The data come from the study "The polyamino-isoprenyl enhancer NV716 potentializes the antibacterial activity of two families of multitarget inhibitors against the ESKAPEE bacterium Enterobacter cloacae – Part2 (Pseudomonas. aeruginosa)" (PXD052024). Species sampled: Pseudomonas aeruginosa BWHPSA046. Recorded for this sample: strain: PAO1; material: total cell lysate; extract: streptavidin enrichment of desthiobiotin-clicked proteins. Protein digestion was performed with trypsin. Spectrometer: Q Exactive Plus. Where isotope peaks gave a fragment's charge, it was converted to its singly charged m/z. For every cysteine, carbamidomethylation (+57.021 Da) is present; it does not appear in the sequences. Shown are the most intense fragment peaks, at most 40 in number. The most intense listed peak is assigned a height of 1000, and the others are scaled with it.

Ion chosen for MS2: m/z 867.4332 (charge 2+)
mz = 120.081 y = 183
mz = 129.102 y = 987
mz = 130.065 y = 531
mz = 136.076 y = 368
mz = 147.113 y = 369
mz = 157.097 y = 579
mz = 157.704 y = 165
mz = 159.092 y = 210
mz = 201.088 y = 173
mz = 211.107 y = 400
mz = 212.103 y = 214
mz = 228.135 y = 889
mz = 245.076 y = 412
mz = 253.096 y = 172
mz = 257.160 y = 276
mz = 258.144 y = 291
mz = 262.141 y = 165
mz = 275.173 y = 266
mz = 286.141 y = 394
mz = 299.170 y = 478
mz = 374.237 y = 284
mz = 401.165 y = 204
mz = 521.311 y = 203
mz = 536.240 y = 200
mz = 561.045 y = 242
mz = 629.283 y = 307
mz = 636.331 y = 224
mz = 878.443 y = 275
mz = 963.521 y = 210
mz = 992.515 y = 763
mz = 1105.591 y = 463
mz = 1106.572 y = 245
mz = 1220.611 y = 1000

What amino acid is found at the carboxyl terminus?
It is lysine (K).

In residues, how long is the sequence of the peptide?
It contains 15 residues.

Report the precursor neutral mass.
M = (m/z − 1.00728) × 2 = 1732.852 Da.

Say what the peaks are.
147.113	y1 +K
275.173	y2 +Q
374.237	y3 +V
521.311	y4 +F
636.331	y5 +D
992.515	y8 +NLE
1105.591	y9 +L
1220.611	y10 +D
157.097	b2 +GV
286.141	b3 +E
401.165	b4 +D
629.283	b6 +LD
257.160	y2-H2O
129.102	a2
258.144	a3
228.135	int LN
245.076	int ED
120.081	immonium F

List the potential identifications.
GVEDLDLNLEDFVQK (confidence 0.99)